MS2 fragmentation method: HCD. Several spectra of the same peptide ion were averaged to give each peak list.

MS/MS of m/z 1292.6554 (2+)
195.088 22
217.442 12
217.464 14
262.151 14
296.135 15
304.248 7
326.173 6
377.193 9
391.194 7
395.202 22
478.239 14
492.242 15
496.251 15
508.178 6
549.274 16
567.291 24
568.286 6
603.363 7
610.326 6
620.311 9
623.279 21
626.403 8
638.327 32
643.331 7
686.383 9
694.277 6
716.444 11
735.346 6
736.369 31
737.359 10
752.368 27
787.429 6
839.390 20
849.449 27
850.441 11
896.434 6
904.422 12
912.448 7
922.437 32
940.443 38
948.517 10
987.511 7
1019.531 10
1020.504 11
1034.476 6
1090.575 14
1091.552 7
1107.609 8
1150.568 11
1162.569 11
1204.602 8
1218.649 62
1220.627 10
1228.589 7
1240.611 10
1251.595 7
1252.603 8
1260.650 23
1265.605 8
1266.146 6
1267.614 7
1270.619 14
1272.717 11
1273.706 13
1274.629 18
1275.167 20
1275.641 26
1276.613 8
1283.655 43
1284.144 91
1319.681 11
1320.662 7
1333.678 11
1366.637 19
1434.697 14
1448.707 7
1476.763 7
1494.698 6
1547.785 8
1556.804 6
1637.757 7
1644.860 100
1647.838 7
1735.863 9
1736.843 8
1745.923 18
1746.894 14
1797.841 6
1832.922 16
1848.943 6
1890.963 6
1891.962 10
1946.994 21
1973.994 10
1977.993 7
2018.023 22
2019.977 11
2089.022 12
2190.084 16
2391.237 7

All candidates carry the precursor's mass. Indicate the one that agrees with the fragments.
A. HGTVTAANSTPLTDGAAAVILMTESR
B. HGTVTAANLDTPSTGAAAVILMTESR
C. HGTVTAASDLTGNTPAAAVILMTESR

The answer is HGTVTAANSTPLTDGAAAVILMTESR, option A. Matching the b and y ions to the spectrum gives 34 for A, 28 for B and 22 for C.

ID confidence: near certain
Assigned peaks: 262.151 = y2, 391.194 = y3, 492.242 = y4, 623.279 = y5, 736.369 = y6, 849.449 = y7, 948.517 = y8, 1019.531 = y9, 1090.575 = y10, 1218.649 = y12, 1333.678 = y13, 1434.697 = y14, 1547.785 = y15, 1644.860 = y16, 1745.923 = y17, 1832.922 = y18, 1946.994 = y19, 2018.023 = y20, 2089.022 = y21, 2190.084 = y22, 195.088 = b2, 296.135 = b3, 395.202 = b4, 496.251 = b5, 567.291 = b6, 638.327 = b7, 752.368 = b8, 839.390 = b9, 940.443 = b10, 1150.568 = b12, 1366.637 = b14, 1494.698 = b16, 1735.863 = b19, 1848.943 = b20, 377.193 = b4-H2O, 478.239 = b5-H2O, 549.274 = b6-H2O, 620.311 = b7-H2O, 735.346 = b8-NH3, 922.437 = b10-H2O, 610.326 = a7, 912.448 = a10, 1283.655 = prec-H2O++, 1284.144 = prec-NH3++, 568.286 = b6 isotope, 850.441 = y7 isotope, 1736.843 = b19 isotope